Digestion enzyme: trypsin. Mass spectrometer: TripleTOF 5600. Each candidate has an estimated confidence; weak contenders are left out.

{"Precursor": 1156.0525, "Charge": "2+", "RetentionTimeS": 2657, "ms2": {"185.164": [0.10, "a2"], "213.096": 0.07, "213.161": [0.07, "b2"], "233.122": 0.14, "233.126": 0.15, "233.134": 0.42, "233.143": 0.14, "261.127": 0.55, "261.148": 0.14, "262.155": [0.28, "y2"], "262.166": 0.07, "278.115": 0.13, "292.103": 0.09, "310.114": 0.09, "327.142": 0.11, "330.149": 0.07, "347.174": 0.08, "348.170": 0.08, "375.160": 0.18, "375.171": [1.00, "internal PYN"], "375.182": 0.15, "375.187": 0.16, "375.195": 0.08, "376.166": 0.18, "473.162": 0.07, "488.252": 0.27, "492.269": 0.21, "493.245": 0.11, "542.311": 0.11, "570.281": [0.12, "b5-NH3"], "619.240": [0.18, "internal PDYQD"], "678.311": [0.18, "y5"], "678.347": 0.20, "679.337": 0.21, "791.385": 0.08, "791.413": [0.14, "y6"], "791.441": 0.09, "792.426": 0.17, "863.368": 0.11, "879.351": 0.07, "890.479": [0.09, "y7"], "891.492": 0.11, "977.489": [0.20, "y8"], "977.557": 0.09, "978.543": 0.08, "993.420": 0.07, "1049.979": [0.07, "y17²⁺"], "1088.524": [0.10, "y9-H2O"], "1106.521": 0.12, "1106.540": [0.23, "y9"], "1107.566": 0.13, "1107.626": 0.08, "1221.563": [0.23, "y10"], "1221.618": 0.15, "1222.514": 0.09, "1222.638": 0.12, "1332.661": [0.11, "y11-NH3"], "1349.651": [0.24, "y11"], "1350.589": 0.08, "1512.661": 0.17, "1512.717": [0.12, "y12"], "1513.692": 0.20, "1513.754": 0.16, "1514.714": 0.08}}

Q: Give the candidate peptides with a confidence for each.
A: LVPYNPDYQDESVLWTESR (0.99)

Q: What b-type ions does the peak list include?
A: b2.

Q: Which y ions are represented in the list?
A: y2, y5, y6, y7, y8, y9, y10, y11, y12 and y17.

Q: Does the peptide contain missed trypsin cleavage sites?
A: None present.